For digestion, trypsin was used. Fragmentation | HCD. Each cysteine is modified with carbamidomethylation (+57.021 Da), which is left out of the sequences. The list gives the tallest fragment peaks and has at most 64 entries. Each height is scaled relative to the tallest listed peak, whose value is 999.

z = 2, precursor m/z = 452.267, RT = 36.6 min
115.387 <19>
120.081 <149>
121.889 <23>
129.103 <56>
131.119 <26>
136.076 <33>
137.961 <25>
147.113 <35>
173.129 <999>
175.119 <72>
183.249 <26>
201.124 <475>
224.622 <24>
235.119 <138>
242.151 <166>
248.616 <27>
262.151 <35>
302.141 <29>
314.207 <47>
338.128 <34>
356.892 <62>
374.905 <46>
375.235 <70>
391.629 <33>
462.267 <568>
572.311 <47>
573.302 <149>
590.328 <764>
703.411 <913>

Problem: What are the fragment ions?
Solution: 173.129: a2 | 175.119: y1 | 201.124: b2 | 242.151: int LQ | 262.151: y2 | 314.207: b3 | 375.235: y3 | 462.267: y4 | 572.311: y5-H2O | 573.302: y5-NH3 | 590.328: y5 | 703.411: y6

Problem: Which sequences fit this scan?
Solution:
  SLLQSLSR [99%]